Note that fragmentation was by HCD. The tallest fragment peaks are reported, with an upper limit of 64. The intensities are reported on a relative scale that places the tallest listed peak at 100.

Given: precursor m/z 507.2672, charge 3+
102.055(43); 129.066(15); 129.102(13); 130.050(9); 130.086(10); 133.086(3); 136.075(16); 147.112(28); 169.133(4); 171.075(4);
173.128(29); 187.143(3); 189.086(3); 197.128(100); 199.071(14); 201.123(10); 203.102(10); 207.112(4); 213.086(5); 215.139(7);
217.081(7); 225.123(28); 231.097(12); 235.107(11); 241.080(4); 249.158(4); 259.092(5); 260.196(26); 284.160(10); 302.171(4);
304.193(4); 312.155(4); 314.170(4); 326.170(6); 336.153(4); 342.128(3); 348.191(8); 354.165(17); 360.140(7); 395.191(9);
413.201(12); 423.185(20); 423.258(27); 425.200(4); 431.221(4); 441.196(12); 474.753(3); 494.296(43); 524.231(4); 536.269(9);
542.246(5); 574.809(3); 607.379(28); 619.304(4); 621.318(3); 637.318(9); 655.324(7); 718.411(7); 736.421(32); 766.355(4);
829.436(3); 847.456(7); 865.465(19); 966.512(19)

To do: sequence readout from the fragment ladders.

The precursor's neutral mass is 1518.780 Da, given m/z 507.2672 and charge 3+.

y ladder from the C-terminus, baseline water + proton = 19.018:
y1 147.112: +128.094 = K
y2 260.196: +113.084 = L/I
y3 423.258: +163.062 = Y
y4 494.296: +71.038 = A
y5 607.379: +113.083 = L/I
y6 736.421: +129.042 = E
y7 865.465: +129.044 = E
y8 966.512: +101.047 = T
Spacing between the final y ion and MH+: 553.28 = a gap (residues unknown)

From a start of one proton (1.007), the b ions read from the N-terminal end:
b ion 225.123: +224.116 = a gap (residues unknown)
b ion 354.165: +129.042 = E
b ion 441.196: +87.031 = S
b ion 655.324: +214.128 = a gap, perhaps L/I + T

The complement of y 966.512 lies 113.09 from b 441.196: L/I

From these steps alone: [gap 224.116]ESLTEELAYLK. Mass does not tell L from I, so L stands for either.

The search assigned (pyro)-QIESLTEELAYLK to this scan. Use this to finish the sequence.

Gap 224.116 -> (pyro)-QI (224.116)
Whole peptide: calculated 1518.782 Da, measured 1518.780.

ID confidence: very high
Fragment annotation:
  102.055 E immonium
  129.102 y1-H2O+
  130.086 y1-NH3+
  136.075 Y immonium
  147.112 y1+
  173.128 internal SL-CO
  187.143 internal LT-CO
  189.086 internal ES-CO
  197.128 a2+
  199.071 internal ES-H2O
  201.123 internal SL
  203.102 internal TE-CO
  207.112 b2-H2O+
  213.086 internal TE-H2O
  215.139 internal LT
  217.081 internal ES
  225.123 b2+
  231.097 internal TE
  235.107 internal AY
  241.080 internal EE-H2O
  259.092 internal EE
  260.196 y2+
  284.160 internal SLT-H2O
  302.171 internal SLT
  304.193 y5++
  314.170 internal ELA
  326.170 a3+
  336.153 b3-H2O+
  342.128 internal TEE-H2O
  348.191 internal LAY
  354.165 b3+
  360.140 internal TEE
  413.201 a4+
  423.185 b4-H2O+
  423.258 y3+
  441.196 b4+
  474.753 y8-H2O++
  494.296 y4+
  536.269 b5-H2O+
  574.809 y10-H2O++
  607.379 y5+
  637.318 b6-H2O+
  655.324 b6+
  718.411 y6-H2O+
  736.421 y6+
  766.355 b7-H2O+
  847.456 y7-H2O+
  865.465 y7+
  966.512 y8+